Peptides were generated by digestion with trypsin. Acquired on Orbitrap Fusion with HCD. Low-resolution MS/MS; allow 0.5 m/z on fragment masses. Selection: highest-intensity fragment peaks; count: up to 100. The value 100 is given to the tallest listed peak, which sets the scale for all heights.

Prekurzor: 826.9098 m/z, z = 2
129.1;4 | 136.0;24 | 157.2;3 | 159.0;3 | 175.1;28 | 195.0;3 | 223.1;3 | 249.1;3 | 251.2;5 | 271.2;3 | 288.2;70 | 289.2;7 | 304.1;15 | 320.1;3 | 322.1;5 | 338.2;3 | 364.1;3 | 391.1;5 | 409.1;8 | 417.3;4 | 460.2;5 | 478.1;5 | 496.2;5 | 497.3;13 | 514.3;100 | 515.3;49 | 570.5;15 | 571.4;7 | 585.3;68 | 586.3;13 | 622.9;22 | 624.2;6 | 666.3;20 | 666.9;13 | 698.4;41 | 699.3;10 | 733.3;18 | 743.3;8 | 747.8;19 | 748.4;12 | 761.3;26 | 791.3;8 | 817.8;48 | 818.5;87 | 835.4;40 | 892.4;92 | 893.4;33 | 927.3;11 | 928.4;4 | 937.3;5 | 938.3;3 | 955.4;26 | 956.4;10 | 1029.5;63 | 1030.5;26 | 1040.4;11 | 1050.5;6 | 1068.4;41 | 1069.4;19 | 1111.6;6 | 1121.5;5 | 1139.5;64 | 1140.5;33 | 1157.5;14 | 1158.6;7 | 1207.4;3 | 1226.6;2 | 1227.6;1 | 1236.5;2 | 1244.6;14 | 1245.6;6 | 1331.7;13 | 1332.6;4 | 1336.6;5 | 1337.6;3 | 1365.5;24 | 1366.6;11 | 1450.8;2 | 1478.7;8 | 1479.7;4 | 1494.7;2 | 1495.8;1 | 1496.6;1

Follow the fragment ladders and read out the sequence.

Precursor: m/z 826.9098; charge: 2+; neutral mass: 1651.805 Da.

Reading the y ions from the C-terminus, with water plus a proton (19.018) as the start:
y1 175.1: +156.1 = R
y2 288.2: +113.1 = L/I
y3 417.3: +129.1 = E
y4 514.3: +97.0 = P
y5 585.3: +71.0 = A
y6 698.4: +113.1 = L/I
y7 835.4: +137.0 = H
y8 892.4: +57.0 = G
y9 1029.5: +137.1 = H
y10 1157.5: +128.0 = K/Q
y11 1244.6: +87.1 = S
y12 1331.7: +87.1 = S
y13 1494.7: +163.0 = Y
Subtract the last y ion from the whole peptide (MH+): 158.1 = a gap, perhaps A + S, or G + T

b-ion ladder, read starting at the N-terminus, from a single proton (1.007):
b2 159.0: +158.0 = a gap, perhaps A + S, or G + T
b3 322.1: +163.1 = Y
b4 409.1: +87.0 = S
b? 761.3: +352.2 = unidentified residues
b? 955.4: +194.1 = a gap, perhaps G + H, or P + P
b? 1068.4: +113.0 = L/I
b? 1139.5: +71.1 = A
b? 1236.5: +97.0 = P
b? 1365.5: +129.0 = E
b? 1478.7: +113.2 = L/I
From the last b ion to the whole peptide (MH+ - H2O): 156.1 = R

Sequence with mass gaps: [gap 158.0]YSS(K/Q)HGHLAPELR. Each L may be isoleucine.

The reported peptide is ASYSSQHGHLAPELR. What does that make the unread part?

158.0: AS, 158.069 by calculation
Whole peptide: calculated 1651.807 Da, measured 1651.805.

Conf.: firm
Labelled peaks:
* 175.1 = y1
* 288.2 = y2
* 417.3 = y3
* 514.3 = y4
* 585.3 = y5
* 698.4 = y6
* 835.4 = y7
* 892.4 = y8
* 1029.5 = y9
* 1157.5 = y10
* 1244.6 = y11
* 622.9 = y11^2+
* 1331.7 = y12
* 666.3 = y12^2+
* 1494.7 = y13
* 747.8 = y13^2+
* 791.3 = y14^2+
* 159.0 = b2
* 322.1 = b3
* 409.1 = b4
* 761.3 = b7
* 955.4 = b9
* 1068.4 = b10
* 1139.5 = b11
* 1236.5 = b12
* 1365.5 = b13
* 1478.7 = b14
* 157.2 = y1-H2O
* 271.2 = y2-NH3
* 497.3 = y4-NH3
* 1226.6 = y11-H2O
* 304.1 = b3-H2O
* 391.1 = b4-H2O
* 478.1 = b5-H2O
* 743.3 = b7-H2O
* 937.3 = b9-H2O
* 1050.5 = b10-H2O
* 1121.5 = b11-H2O
* 733.3 = a7
* 927.3 = a9
* 1040.4 = a10
* 1111.6 = a11
* 570.5 = y10-H2O^2+ or b11^2+
* 817.8 = parent-H2O^2+
* 136.0 = imm. Y
* 586.3 = y5 isotope
* 699.3 = y6 isotope
* 893.4 = y8 isotope
* 956.4 = b9 isotope
* 1030.5 = y9 isotope
* 1069.4 = b10 isotope
* 1140.5 = b11 isotope
* 1158.6 = y10 isotope
* 1245.6 = y11 isotope
* 1332.6 = y12 isotope
* 1366.6 = b13 isotope
* 1479.7 = b14 isotope
* 1495.8 = y13 isotope